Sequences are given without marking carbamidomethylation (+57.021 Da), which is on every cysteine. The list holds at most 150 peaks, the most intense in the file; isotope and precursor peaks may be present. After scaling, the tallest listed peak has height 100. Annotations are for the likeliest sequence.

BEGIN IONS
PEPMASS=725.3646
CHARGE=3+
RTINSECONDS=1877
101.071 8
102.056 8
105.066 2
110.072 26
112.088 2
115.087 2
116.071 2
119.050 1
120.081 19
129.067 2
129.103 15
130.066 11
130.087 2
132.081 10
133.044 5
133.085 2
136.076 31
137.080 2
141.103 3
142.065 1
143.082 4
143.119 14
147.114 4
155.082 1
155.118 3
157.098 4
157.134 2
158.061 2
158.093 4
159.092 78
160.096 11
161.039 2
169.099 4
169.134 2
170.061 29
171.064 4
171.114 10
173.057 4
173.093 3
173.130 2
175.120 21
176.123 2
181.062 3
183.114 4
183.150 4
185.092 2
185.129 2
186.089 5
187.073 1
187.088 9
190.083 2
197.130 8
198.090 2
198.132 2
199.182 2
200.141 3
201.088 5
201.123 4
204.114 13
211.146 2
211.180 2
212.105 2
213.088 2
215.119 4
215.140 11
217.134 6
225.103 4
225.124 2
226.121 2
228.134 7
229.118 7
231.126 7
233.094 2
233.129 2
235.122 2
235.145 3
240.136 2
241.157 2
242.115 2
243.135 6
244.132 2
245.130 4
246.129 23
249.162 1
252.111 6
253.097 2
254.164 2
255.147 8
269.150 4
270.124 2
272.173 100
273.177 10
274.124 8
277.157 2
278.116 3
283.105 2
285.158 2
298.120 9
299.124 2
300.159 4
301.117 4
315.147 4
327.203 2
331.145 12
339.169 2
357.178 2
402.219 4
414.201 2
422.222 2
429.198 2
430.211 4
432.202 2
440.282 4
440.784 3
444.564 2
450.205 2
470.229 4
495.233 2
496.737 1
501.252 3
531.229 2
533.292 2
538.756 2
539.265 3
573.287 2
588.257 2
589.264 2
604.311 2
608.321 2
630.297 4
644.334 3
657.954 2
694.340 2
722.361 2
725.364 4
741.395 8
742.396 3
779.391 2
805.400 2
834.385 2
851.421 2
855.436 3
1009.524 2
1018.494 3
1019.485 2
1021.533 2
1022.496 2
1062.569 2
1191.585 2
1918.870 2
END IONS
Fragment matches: y1 (175.120), y2 (272.173), y6 (644.334), y7 (741.395), y8 (855.436), y9 (1018.494), b2 (274.124), b3 (331.145), b4 (430.211), b5 (501.252), b6 (630.297), y1-17 (158.093), y2-18 (254.164), y2-17 (255.147), a1 (133.044), a2 (246.129), a4 (402.219), precursor^3 (725.364), int(GVA) (228.134), int(PSG) (242.115), int(VAE) (300.159), int(DGQ) (301.117), int(GVAE) (357.178), int(IDGQ) (414.201), int(AEID) (429.198), int(PSGID) (470.229), Q immonium (101.071), E immonium (102.056), R-17 immonium (112.088), Y immonium (136.076), Y immonium 13C (137.080), y1 13C (176.123), y2 13C (273.177), y7 13C (742.396)
Proposed peptide: CIGVAEIDGQIYNPSGIDPR
Posterior probability: 99%
Competing matches: n/a
Elemental formula: C93H148N26O32S | Theoretical neutral mass: 2173.0474 Da | Share of listed intensity explained: 37% | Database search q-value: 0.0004

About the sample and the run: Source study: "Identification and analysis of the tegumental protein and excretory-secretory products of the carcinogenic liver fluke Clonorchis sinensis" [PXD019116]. Organisms in this study: Rattus norvegicus and Clonorchis sinensis. Recorded for this sample: time: adult stage. Digested with trypsin. Instrument | LTQ Orbitrap Elite.